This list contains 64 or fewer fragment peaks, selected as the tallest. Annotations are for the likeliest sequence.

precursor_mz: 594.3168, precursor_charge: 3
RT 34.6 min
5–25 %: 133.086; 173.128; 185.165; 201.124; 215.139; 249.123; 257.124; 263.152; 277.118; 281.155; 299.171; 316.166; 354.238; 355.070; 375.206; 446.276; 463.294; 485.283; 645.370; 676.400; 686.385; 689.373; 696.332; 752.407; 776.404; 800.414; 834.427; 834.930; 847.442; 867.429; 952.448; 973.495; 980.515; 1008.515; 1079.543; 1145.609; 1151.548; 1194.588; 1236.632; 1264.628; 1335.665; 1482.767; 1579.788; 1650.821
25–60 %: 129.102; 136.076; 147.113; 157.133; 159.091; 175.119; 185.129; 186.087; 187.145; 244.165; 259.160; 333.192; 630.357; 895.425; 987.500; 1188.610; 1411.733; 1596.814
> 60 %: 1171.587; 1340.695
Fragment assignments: 147.113 [y1+]; 333.192 [y2+]; 446.276 [y3+]; 645.370 [y5+]; 1340.695 [y11+]; 1411.733 [y12+]; 1482.767 [y13+]; 1596.814 [y14+]; 834.427 [y15++]; 185.129 [b2+]; 299.171 [b3+]; 1335.665 [b13+]; 129.102 [y1-H2O+]; 316.166 [y2-NH3+]; 1579.788 [y14-NH3+]; 1650.821 [y15-NH3+]; 157.133 [a2+]; 257.124 [internal ANA]; 696.332 [internal PTRPED]; 159.091 [imm W]; 834.930 [y15++ iso1]
Assignment: LANAAPTRPEDAQLWK (confident, 99%)
Modifications: none
Formula: C79H125N23O24
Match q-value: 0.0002
Source protein: GYF domain-containing protein (LOC112289848, A0A2K1LBS8)
Order taken from the database: P6-D11, A12-Q13

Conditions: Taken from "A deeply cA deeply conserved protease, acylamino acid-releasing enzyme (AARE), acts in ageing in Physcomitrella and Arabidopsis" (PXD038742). Conditions of this sample: organism: Physcomitrella patens. Digestion enzyme: trypsin. These spectra were measured on Q Exactive.